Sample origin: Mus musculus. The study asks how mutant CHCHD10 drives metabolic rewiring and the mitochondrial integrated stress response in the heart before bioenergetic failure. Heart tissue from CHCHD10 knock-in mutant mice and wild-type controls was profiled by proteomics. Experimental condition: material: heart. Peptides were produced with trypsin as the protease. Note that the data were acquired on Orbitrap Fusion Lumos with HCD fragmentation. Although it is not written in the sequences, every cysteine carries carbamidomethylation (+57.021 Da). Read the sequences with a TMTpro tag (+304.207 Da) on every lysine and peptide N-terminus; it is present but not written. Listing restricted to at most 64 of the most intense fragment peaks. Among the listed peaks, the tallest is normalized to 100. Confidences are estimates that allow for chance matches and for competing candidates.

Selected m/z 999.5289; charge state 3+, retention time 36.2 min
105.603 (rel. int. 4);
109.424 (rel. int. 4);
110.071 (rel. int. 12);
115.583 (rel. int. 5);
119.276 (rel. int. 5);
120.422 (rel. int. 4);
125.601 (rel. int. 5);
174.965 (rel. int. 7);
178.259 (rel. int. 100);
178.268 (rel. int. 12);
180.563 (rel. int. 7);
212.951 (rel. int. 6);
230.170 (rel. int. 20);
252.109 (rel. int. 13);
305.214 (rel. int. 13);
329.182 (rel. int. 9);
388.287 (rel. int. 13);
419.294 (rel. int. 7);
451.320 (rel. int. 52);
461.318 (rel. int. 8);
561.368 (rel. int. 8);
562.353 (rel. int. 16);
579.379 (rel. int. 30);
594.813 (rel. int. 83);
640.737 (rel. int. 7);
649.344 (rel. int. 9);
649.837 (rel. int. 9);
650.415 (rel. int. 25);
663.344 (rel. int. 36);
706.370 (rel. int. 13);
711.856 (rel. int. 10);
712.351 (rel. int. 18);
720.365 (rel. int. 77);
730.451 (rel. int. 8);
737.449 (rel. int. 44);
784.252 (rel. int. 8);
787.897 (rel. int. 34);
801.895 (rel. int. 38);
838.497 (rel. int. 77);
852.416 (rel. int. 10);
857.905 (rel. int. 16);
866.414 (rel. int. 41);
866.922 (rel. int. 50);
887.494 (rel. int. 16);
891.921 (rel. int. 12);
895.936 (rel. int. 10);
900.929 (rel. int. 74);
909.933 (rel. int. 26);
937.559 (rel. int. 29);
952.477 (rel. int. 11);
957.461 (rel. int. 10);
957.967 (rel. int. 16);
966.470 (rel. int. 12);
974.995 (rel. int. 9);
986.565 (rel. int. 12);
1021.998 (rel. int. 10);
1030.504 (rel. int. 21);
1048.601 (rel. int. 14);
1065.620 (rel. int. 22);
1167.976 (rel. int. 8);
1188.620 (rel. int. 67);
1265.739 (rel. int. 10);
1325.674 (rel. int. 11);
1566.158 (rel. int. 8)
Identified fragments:
- 451.320: y1 +K
- 579.379: y2 +Q
- 650.415: y3 +A
- 737.449: y4 +S
- 838.497: y5 +T
- 937.559: y6 +V
- 1065.620: y7 +Q
- 1265.739: y9 +SI
- 461.318: b1 +R
- 887.494: b5
- 986.565: b6 +V
- 1188.620: b8 +SD
- 594.813: b8 2+
- 1325.674: b9 +H
- 663.344: b9 2+
- 720.365: b10 2+ +N
- 801.895: b11 2+ +Y
- 866.414: b12 2+ +E
- 909.933: b13 2+ +S
- 966.470: b14 2+ +I
- 1030.504: b15 2+ +Q
- 561.368: y2-H2O
- 562.353: y2-NH3
- 1048.601: y7-NH3
- 711.856: b10-NH3 2+
- 857.905: b12-NH3 2+
- 900.929: b13-H2O 2+
- 957.461: b14-H2O 2+
- 957.967: b14-NH3 2+
- 1021.998: b15-NH3 2+
- 252.109: internal-HN
- 329.182: internal-SIQ
- 110.071: H immonium
- 305.214: intact tag
- 712.351: b10-NH3 2+ isotope
- 866.922: b12 2+ isotope
Proposed sequence: RAPEEVSDHNYESIQVTSAQK
Confidence: 0.99
Mods: only the fixed ones; Elemental formula: C116[13C]14H208N32[15N]4O44; Monoisotopic mass: 2995.5496 Da; Explained intensity: 74%; Bond coverage: 16 of 20; Protein: Delta(3,5)-Delta(2,4)-dienoyl-CoA isomerase, mitochondrial (Ech1, O35459); Protein positions: 44-64; Species: Mus musculus